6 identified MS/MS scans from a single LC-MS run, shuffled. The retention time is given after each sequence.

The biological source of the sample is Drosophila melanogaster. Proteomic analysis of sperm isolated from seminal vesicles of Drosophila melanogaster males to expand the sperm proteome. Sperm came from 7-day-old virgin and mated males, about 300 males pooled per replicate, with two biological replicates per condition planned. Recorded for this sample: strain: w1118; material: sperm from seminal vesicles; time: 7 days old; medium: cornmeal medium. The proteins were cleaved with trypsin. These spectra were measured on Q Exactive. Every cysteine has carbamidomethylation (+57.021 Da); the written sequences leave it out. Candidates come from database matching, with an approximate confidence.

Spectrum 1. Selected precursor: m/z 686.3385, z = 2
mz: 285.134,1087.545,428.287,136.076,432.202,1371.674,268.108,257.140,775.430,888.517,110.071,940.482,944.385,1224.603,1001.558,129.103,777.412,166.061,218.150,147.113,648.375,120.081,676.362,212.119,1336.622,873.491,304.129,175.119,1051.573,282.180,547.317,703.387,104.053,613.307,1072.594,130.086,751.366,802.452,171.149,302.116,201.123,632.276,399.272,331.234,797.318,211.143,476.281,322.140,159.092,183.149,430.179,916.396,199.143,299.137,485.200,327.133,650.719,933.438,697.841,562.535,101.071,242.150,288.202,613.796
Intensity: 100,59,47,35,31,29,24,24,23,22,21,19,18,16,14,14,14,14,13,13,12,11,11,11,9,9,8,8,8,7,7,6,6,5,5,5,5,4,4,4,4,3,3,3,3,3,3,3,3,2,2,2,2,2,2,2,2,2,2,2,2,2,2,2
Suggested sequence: FHFYEGYPLAK (prob. 99%)
Marked peaks: 110.071 imm(H), 120.081 imm(F), 129.103 y(1)-H2O, 130.086 y(1)-NH3, 136.076 imm(Y), 147.113 y(1), 183.149 int PL-CO, 201.123 y(2)-NH3, 211.143 int PL, 218.150 y(2), 257.140 a(2), 282.180 int PLA, 285.134 b(2), 331.234 y(3), 428.287 y(4), 432.202 b(3), 648.375 y(6), 777.412 y(7), 916.396 a(7), 940.482 y(8), 944.385 b(7), 1087.545 y(9), 1224.603 y(10), 1371.674 parent
Another precursor seems to contribute: ASYYIVEASLTR/2 at m/z 686.86, with 175.119 y(1), 322.140 b(3), 476.281 y(4), 485.200 b(4), 547.317 y(5), 676.362 y(6), 775.430 y(7), 888.517 y(8), 1051.573 y(9)
Elution time: 66.0 minutes

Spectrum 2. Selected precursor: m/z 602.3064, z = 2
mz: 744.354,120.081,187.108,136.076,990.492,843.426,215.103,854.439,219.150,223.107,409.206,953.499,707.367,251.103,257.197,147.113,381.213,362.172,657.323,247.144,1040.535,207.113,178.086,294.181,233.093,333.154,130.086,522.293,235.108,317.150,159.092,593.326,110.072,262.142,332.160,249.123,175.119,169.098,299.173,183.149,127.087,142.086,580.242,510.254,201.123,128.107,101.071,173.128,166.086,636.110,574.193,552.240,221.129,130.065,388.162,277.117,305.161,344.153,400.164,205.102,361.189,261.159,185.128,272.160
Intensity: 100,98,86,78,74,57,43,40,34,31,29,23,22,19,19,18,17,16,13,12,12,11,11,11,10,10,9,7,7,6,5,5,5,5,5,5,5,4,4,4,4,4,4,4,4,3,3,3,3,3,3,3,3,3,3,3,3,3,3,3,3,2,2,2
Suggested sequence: YSVFNAIFDK (prob. 99%)
Marked peaks: 120.081 imm(F), 130.086 y(1)-NH3, 136.076 imm(Y), 147.113 y(1), 223.107 a(2), 233.093 b(2)-H2O, 251.103 b(2), 262.142 y(2), 299.173 int NAI, 332.160 b(3)-H2O, 333.154 int FNA, 409.206 y(3), 522.293 y(4), 593.326 y(5), 707.367 y(6), 854.439 y(7), 953.499 y(8), 1040.535 y(9)
Another precursor seems to contribute: DVFVSFESFK/2 at m/z 602.80, with 215.103 b(2), 294.181 y(2), 362.172 b(3), 381.213 y(3), 510.254 y(4), 657.323 y(5), 744.354 y(6), 843.426 y(7), 990.492 y(8)
Elution time: 79.8 minutes

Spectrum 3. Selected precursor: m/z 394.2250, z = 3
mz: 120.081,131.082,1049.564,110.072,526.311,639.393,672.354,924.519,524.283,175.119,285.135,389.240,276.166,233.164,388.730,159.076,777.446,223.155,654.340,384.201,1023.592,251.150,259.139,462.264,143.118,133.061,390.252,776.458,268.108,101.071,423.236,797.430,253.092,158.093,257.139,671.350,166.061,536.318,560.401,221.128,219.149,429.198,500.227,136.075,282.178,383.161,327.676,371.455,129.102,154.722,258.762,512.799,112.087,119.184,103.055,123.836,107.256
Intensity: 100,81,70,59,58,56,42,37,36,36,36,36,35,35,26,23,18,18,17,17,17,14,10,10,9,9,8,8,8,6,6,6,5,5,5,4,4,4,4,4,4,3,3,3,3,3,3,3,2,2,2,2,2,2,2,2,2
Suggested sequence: SAVFHIHTLR (prob. 95%)
Marked peaks: 110.072 imm(H), 112.087 imm(R-NH3), 120.081 imm(F), 131.082 a(2), 158.093 y(1)-NH3, 159.076 b(2), 175.119 y(1), 223.155 int HI-CO, 251.150 int HI, 257.139 int FH-CO, 285.135 int FH, 384.201 int VFH, 388.730 y(6)^2, 462.264 y(7)^2, 526.311 y(4), 639.393 y(5), 776.458 y(6)
Elution time: 55.1 minutes

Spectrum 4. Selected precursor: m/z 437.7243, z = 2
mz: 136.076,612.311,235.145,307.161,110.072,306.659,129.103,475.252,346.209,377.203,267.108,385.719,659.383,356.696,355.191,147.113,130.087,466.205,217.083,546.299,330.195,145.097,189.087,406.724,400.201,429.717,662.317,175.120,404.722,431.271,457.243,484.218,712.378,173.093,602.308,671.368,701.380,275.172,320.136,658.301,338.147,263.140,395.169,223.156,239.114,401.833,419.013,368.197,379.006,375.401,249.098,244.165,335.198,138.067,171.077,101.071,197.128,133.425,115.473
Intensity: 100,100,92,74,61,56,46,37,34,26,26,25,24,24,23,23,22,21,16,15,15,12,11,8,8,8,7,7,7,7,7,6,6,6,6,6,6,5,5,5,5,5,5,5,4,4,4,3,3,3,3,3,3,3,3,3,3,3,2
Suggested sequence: YVHEAGAK (prob. 98%)
Marked peaks: 110.072 imm(H), 129.103 y(1)-H2O, 130.087 y(1)-NH3, 136.076 imm(Y), 147.113 y(1), 235.145 a(2), 239.114 int HE-CO, 249.098 int HE-H2O, 263.140 b(2), 267.108 int HE, 275.172 y(3), 306.659 y(6)^2, 320.136 int HEA-H2O, 338.147 int HEA, 346.209 y(4), 395.169 int HEAG, 400.201 b(3), 457.243 y(5)-H2O, 475.252 y(5), 612.311 y(6)
Elution time: 21.2 minutes

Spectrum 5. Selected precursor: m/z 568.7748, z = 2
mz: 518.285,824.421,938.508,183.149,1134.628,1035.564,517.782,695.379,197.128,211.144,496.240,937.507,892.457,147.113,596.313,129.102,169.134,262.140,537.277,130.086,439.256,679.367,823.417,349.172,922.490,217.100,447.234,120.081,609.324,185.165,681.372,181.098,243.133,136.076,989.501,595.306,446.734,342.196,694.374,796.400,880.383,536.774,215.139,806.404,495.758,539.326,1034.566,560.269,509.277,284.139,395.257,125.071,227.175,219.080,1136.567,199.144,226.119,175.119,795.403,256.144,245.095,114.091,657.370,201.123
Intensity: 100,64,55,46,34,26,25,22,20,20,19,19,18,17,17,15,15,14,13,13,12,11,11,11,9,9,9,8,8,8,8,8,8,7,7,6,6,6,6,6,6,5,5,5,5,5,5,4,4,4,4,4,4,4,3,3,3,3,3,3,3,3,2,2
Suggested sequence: M[+15.9949]PPWLAYDK (prob. 99%)
Marked peaks: 129.102 y(1)-H2O, 130.086 y(1)-NH3, 136.076 imm(Y), 147.113 y(1), 181.098 b(2)-CH4SO, 217.100 a(2), 245.095 b(2), 262.140 y(2), 446.734 y(7)^2, 496.240 y(4), 536.774 parent-CH4SO^2, 609.324 y(5), 795.403 y(6), 892.457 y(7), 989.501 y(8)
Elution time: 65.1 minutes

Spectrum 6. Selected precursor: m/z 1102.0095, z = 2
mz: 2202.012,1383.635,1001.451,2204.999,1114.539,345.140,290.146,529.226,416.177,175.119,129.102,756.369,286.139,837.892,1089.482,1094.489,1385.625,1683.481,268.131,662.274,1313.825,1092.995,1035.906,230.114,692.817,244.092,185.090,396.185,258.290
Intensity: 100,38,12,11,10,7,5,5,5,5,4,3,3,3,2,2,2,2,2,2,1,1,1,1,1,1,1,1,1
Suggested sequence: [+42.0106]-AATQDYKPGDIPLEEQDDR (prob. 99%)
Marked peaks: 175.119 y(1), 185.090 b(2), 268.131 b(3)-H2O, 286.139 b(3), 290.146 y(2), 345.140 int TQD, 396.185 b(4)-H2O, 416.177 int ATQD, 529.226 b(5), 662.274 y(5), 756.369 y(13)^2, 1001.451 y(8), 1089.482 b(10), 1092.995 parent-H2O^2, 1114.539 y(9), 1383.635 y(12)
Elution time: 62.7 minutes